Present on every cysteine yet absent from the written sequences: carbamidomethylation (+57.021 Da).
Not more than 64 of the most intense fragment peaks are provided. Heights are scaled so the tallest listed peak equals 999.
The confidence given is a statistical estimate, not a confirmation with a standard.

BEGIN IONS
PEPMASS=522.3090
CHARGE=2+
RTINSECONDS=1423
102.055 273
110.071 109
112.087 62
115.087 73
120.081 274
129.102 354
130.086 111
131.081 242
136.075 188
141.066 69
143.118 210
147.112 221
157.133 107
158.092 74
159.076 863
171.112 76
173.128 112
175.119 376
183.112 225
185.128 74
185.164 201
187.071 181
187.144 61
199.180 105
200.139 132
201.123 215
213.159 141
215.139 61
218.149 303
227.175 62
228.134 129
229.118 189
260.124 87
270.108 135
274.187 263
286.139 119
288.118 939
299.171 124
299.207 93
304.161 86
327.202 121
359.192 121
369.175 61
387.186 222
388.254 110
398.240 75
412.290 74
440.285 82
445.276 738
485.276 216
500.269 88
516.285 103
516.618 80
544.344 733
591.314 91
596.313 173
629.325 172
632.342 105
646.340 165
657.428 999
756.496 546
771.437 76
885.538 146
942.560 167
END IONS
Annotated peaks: {"102.055": "imm(E)", "129.102": "y1-18", "130.086": "y1-17", "131.081": "a2", "141.066": "b2-18", "143.118": "internal GI-28", "147.112": "y1", "157.133": "internal IA-28", "159.076": "b2", "171.112": "internal GI", "185.128": "internal IA", "185.164": "internal VL-28", "187.071": "internal GE", "200.139": "y2-18", "201.123": "y2-17", "213.159": "internal VL", "218.149": "y2", "228.134": "internal GGI", "229.118": "internal EV", "260.124": "a3", "270.108": "b3-18", "286.139": "internal GEV", "288.118": "b3", "299.171": "internal GGIA", "327.202": "internal LVGG", "359.192": "a4", "369.175": "b4-18", "387.186": "b4", "388.254": "y4", "445.276": "y5", "500.269": "b5", "544.344": "y6", "657.428": "y7", "756.496": "y8", "885.538": "y9", "942.560": "y10"}
ID: TGEVLVGGIAK 0.99
Modified residues: none; Molecular formula: C46H82N12O15; Monoisotopic mass: 1042.6023 Da; Precursor error: +1.1 ppm; Explained intensity: 72%; Bonds covered: 9 of 10; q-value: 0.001

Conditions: Experimental condition: organism: Homo sapiens; material: ancient dental calculus; protein fraction: insoluble (GuHCl). The proteins underwent trypsin digestion.